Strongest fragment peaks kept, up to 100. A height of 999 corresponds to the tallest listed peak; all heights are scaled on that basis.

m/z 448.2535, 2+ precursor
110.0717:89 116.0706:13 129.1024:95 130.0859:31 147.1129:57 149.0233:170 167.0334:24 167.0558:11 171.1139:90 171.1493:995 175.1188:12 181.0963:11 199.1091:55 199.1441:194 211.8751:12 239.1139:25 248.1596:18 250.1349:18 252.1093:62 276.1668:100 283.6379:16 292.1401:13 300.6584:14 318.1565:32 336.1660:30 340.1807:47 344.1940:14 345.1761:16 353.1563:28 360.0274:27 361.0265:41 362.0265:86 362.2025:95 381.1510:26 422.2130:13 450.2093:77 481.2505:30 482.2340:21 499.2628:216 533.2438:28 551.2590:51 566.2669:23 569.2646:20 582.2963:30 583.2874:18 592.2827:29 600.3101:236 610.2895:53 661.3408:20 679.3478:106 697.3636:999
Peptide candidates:
  VVPTHNTK (confidence 99%)
Modifications: none | Chemical formula: C39H66N12O12 | Intensity explained: 84% | Bond coverage: 6 of 7 | Neutral mass: 894.492 Da
Peaks accounted for: y6 = 697.3636, a2 = 171.1493, y5 = 600.3101, y4 = 499.2628, b2 = 199.1441, y6-H2O = 679.3478, y1-H2O = 129.1024, y3 = 362.2025, PT-CO internal = 171.1139, imm H = 110.0717, PTHN internal = 450.2093, HN internal = 252.1093, y1 = 147.1129, PT internal = 199.1091, PTHNT internal = 551.2590, y6-H2O 2+ = 340.1807, PTH-H2O internal = 318.1565, y1-NH3 = 130.0859, PTH internal = 336.1660, y5-H2O = 582.2963, y4-H2O = 481.2505, THN internal = 353.1563, TH internal = 239.1139, y4-NH3 = 482.2340, y5-NH3 = 583.2874, y2 = 248.1596, y4 2+ = 250.1349, y3-NH3 = 345.1761, y5 2+ = 300.6584, y3-H2O = 344.1940, PT-H2O internal = 181.0963

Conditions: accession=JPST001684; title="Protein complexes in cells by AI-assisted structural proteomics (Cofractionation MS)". organism=Bacillus subtilis subsp. subtilis str. 168. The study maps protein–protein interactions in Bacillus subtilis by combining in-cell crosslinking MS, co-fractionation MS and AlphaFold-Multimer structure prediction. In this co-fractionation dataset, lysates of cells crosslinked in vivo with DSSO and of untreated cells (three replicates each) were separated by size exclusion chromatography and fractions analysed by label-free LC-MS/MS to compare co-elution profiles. Experimental condition: strain: 168. The protease used was trypsin. These spectra were measured on Q Exactive.